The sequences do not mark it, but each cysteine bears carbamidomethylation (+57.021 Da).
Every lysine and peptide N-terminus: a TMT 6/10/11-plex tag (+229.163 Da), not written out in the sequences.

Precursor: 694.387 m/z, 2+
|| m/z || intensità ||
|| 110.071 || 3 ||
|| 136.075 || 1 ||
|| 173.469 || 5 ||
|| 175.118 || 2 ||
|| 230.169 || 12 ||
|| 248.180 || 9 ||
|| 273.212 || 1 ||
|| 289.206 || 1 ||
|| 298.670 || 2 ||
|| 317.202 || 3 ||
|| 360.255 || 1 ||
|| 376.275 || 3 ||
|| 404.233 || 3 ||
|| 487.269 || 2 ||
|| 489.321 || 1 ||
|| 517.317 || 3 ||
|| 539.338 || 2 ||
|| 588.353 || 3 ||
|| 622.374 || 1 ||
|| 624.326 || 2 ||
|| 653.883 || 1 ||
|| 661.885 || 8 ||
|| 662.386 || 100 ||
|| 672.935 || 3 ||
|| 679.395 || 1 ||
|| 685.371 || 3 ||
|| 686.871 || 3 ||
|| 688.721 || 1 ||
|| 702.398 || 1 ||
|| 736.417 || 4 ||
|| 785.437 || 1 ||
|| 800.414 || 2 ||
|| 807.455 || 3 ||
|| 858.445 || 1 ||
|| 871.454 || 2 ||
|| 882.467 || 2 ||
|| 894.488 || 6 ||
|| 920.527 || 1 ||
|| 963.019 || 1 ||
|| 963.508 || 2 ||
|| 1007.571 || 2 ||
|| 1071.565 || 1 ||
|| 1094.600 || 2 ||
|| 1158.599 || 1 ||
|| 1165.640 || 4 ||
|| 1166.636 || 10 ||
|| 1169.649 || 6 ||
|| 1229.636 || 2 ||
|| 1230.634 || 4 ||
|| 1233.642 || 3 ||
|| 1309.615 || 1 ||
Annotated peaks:
parent-64^2: 662.386
cleaved tag: 230.169
y(5)-64: 736.417
b(3): 517.317
y(6)-64: 807.455
b(4): 588.353
b(1): 317.202
y(1): 376.275
b(2): 404.233
y(8)-64: 1007.571
y(2): 539.338
y(6): 871.454
y(5): 800.414
y(4)-64: 679.395
b(6): 702.398
imm(Y): 136.075
a(1): 289.206
y(3)-64: 622.374
y(8): 1071.565
a(3): 489.321
b(7)-64: 785.437
ID: SSLAGGM(ox)YK (90%)
Elemental formula: C55[13C]8H104N12[15N]2O18S
Bond coverage: 7 of 8
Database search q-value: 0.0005
Source protein: FAD-binding domain-containing protein (CTHT_0033290, G0S5K6)
Protein positions: 111-119
Neutral mass: 1386.759 Da

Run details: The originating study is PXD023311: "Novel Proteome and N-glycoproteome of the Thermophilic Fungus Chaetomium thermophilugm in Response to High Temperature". The sample originates from Thermochaetoides thermophila. Sample details: strain: CGMCC 3.17990; material: mycelium; medium: CCM medium; time: 3 days growth; temperature: 30, 50 and 55 °C mixed in one TMT set; fraction: 16. The protease here was trypsin. Run on Q Exactive Plus, fragmented with HCD.